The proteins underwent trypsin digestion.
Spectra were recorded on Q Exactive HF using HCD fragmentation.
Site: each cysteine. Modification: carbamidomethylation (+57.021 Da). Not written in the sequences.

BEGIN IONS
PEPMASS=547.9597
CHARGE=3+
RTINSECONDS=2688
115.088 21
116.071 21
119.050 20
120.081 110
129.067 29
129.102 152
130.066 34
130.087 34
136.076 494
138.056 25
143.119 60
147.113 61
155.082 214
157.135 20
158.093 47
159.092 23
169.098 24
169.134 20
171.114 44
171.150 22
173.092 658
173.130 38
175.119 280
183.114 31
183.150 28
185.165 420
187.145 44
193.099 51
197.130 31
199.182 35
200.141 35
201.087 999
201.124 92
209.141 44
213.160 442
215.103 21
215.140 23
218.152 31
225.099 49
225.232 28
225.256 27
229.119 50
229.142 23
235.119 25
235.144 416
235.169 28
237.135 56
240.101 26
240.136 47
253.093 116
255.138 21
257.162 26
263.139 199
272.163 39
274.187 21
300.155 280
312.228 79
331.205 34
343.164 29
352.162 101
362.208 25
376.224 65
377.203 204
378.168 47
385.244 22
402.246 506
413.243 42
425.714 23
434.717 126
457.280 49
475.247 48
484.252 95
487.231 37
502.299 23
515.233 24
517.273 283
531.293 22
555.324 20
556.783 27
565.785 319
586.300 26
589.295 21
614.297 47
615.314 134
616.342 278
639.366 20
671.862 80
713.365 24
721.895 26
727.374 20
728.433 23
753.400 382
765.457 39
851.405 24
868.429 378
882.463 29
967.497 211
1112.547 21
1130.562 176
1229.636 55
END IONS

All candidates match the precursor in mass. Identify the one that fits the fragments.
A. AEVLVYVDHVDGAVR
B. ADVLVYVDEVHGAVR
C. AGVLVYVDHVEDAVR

Answer: A
Matches (b and y ions) = 19 for A, 3 for B and 4 for C.

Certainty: 99%
Ion assignments: 175.12 y1, 274.19 y2, 402.25 y4, 517.27 y5, 616.34 y6, 753.40 y7, 377.20 y7^2, 868.43 y8, 434.72 y8^2, 967.50 y9, 484.25 y9^2, 1130.56 y10, 565.79 y10^2, 1229.64 y11, 615.31 y11^2, 671.86 y12^2, 201.09 b2, 300.16 b3, 413.24 b4, 158.09 y1-NH3, 257.16 y2-NH3, 851.41 y8-NH3, 425.71 y8-H2O^2, 475.25 y9-H2O^2, 1112.55 y10-H2O, 556.78 y10-H2O^2, 173.09 a2, 272.16 a3, 385.24 a4, 129.07 GA internal, 143.12 AV-CO internal, 171.11 AV internal, 185.17 VL-CO internal, 201.12 EV-CO internal, 209.14 HV-CO internal, 213.16 VL internal, 215.10 VD internal, 225.10 DH-CO internal, 229.12 EV internal, 235.14 VY-CO internal, 237.14 HV internal, 253.09 DH internal, 263.14 VY internal, 312.23 VLV internal, 343.16 VDGA internal, 352.16 VDH internal, 362.21 VYV internal, 376.22 LVY internal, 378.17 YVD internal, 136.08 Imm-Y